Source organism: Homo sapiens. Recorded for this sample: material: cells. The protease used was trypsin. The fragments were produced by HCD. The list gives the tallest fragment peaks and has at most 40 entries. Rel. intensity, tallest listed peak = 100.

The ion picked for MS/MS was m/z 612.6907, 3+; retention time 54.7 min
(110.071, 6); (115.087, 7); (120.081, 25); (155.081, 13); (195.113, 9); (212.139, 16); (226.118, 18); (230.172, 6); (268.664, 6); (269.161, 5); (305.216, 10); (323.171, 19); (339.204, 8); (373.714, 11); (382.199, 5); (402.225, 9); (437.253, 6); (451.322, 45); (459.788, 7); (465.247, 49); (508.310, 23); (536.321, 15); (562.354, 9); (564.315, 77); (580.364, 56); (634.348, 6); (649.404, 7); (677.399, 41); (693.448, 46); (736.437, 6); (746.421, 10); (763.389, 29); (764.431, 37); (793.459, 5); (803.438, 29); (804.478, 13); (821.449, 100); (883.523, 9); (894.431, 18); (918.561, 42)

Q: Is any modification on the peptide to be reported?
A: Yes; a TMTpro tag on the N-terminus, carbamidomethylation on C1 and a TMTpro tag on K11.

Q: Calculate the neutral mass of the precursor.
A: A neutral mass of 1835.050 Da follows from (m/z − 1.00728) × 3.

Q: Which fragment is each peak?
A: 155.08 is int. GP, 195.11 is int. PP, 226.12 is int. PQ, 305.22 is intact tag, 323.17 is int. PPQ, 339.20 is int. PQL, 437.25 is a1, 451.32 is y1, 459.79 is y5++, 465.25 is b1, 508.31 is y6++, 536.32 is a2, 562.35 is y2-H2O, 564.32 is b2, 580.36 is y2, 649.40 is a3, 677.40 is b3, 693.45 is y3, 736.44 is a4, 746.42 is b4-H2O, 764.43 is b4, 793.46 is a5, 803.44 is b5-H2O, 804.48 is y4-NH3, 821.45 is b5, 918.56 is y5

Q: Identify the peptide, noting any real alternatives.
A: [TMTpro]-C[Carbamidomethyl]VLSGPPQLEK[TMTpro] (confidence 0.99)